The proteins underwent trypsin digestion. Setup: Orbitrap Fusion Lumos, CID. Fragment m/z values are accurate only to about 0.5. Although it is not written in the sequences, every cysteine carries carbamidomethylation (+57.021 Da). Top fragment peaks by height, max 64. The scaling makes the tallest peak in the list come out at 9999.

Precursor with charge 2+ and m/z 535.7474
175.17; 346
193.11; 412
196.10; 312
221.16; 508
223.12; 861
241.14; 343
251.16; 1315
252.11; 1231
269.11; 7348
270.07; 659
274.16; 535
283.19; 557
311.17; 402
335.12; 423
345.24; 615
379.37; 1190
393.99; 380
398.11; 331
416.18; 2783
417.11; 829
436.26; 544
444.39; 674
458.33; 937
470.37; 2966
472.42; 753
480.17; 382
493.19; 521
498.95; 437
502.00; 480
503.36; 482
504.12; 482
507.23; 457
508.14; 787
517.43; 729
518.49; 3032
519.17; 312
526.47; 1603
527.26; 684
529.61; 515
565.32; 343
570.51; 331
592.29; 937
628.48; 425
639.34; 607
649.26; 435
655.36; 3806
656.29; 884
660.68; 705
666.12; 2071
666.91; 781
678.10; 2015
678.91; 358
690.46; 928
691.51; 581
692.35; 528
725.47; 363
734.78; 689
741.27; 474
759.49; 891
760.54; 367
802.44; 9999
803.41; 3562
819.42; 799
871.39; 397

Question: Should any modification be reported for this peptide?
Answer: No, nothing to report.

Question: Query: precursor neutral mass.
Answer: 1069.480 Da, from (m/z − 1.00728) × 2.

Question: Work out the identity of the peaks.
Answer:
175.17: y1 +R
379.37: y3 +GF
655.36: y5 +FE
802.44: y6 +F
470.37: y7++ +H
269.11: b2 +MH
416.18: b3 +F
692.35: b5 +FE
251.16: b2-H2O
398.11: b3-H2O
241.14: a2
417.11: b3 13C
656.29: y5 13C
803.41: y6 13C

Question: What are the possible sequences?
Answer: {"MHFFEGFR": 0.99}

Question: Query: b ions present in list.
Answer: b2, b3 and b5.

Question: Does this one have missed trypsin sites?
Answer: No.